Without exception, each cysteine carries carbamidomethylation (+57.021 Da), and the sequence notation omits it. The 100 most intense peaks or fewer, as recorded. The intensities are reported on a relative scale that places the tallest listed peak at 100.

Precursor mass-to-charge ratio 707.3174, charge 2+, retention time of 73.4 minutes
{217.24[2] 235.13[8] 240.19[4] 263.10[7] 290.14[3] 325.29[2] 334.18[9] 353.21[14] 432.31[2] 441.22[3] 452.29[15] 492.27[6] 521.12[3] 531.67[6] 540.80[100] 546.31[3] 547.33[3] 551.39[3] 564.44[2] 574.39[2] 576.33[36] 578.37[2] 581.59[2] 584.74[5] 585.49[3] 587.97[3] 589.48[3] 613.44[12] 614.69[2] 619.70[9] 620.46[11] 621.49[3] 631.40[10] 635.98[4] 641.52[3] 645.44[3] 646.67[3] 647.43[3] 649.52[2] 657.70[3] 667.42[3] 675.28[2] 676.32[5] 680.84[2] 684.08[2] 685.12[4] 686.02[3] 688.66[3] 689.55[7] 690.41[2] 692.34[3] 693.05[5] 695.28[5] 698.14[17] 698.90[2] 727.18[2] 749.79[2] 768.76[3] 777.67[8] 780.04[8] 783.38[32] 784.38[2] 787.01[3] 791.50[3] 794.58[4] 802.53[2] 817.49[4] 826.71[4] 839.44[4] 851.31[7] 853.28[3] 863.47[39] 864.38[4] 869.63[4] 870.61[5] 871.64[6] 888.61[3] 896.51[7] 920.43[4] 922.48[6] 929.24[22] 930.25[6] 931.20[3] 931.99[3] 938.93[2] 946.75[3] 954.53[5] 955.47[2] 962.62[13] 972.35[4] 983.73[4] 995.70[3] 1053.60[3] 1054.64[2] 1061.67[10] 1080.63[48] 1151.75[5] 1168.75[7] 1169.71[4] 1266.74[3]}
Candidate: DFAPSIYQSDDR
Assignment confidence: near certain, 99%
Elemental formula: C61H88N16O23 | Theoretical neutral mass: 1412.6208 Da | Bond coverage: 7 of 11 | Protein: Iron-sulfur cluster carrier protein (NWMN_2067, A0A0H3K9T9) | Organism: Staphylococcus aureus | Order not shown by the fragments: D1-F2, P4-S5, S9-D10, D11-R12
Matched peaks: 290.14 y2+, 492.27 y4+, 620.46 y5+, 783.38 y6+, 896.51 y7+, 1080.63 y9+, 540.80 y9++, 576.33 y10++, 263.10 b2+, 334.18 b3+, 631.40 b6+, 794.58 b7+, 922.48 b8+, 613.44 b6-H2O+, 235.13 a2+, 698.14 p-H2O++, 621.49 y5+ 13C, 784.38 y6+ 13C

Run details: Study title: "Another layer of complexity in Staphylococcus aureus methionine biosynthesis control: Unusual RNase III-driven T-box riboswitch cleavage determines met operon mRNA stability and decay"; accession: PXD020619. This sample is of Staphylococcus aureus subsp. aureus str. Newman origin. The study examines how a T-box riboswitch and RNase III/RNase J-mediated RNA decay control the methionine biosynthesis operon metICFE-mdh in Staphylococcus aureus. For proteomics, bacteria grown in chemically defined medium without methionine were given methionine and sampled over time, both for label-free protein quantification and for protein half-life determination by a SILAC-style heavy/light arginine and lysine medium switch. Digestion was done with trypsin. Method used for fragmentation: CID. Fragments were measured at unit resolution, so match them within 0.5 m/z.